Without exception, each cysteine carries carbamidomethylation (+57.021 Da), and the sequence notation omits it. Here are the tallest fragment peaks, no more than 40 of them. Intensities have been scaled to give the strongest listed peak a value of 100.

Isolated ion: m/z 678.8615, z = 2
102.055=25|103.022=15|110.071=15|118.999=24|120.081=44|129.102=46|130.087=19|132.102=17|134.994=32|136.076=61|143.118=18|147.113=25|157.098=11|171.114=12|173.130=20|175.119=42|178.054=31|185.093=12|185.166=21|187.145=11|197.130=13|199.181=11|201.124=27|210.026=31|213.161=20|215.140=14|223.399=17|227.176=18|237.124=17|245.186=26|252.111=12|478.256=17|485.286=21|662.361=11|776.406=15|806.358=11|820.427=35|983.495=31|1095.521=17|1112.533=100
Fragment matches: 102.06 is imm. E; 110.07 is imm. H; 132.10 is y1; 136.08 is imm. Y; 157.10 is a2; 185.09 is b2; 227.18 is y2-H2O; 245.19 is y2; 662.36 is b6; 820.43 is b8; 983.50 is b9; 1095.52 is b10-NH3; 1112.53 is b10
ID: SPILHNTGYEIL
Probability correct: 99%
Modified residues: none
Mass error: -0.1 ppm
Intensity explained: 39%
Backbone bonds with an ion: 6 of 11
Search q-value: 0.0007
Source protein: Pentafunctional AROM polypeptide (ARO1, P08566)
Residues: 1321-1332
Observed mass: 1355.708 Da

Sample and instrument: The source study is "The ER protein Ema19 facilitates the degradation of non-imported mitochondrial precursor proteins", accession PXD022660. The study covers Chlamydomonas reinhardtii and Saccharomyces cerevisiae. Experimental condition: material: cell lysate; medium: full medium with 2% glucose; extract: GFP-Trap co-immunoprecipitation, on-bead tryptic digest. Enzyme used for proteolysis: trypsin. Acquired on Q Exactive HF. Peaks come from MaxQuant's processed lists, in which most multiply charged fragments are given as 1+.